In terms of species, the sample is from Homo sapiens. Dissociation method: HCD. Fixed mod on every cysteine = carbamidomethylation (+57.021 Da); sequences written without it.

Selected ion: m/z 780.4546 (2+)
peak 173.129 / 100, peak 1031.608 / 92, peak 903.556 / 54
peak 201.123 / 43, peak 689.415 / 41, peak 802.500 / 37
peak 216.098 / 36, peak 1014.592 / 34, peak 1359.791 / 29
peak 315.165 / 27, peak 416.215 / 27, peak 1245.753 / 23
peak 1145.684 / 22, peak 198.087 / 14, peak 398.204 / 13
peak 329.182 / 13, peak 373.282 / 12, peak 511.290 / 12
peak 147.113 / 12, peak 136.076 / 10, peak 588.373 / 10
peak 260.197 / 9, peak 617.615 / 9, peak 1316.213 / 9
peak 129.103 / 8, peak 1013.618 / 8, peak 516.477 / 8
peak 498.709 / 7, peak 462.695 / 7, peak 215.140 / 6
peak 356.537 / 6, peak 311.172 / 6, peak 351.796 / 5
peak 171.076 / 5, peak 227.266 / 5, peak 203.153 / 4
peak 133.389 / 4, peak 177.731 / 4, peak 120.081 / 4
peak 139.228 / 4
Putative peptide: TVNTLQTLTSQLLK
Conf.: 0.99
PTMs: none
Chemical formula: C68H122N18O23
Monoisotopic mass: 1558.8930 Da
Precursor mass error: +1.0 ppm
Explained intensity: 85%
Bond coverage: 11 of 13
Protein's organism: Homo sapiens
Measured neutral mass: 1558.895 Da
Stretches of unproven order: T1-V2, S10-Q11
Ions assigned:
129.10	y1-H2O+
147.11	y1+
173.13	a2+
198.09	NT-H2O internal
201.12	b2+
215.14	TL internal
216.10	NT internal
260.20	y2+
311.17	NTL-H2O internal
315.17	b3+
329.18	NTL internal
373.28	y3+
398.20	b4-H2O+
416.22	b4+
511.29	b5-H2O+
588.37	y5+
689.42	y6+
802.50	y7+
903.56	y8+
1013.62	y9-H2O+
1014.59	y9-NH3+
1031.61	y9+
1245.75	y11+
1359.79	y12+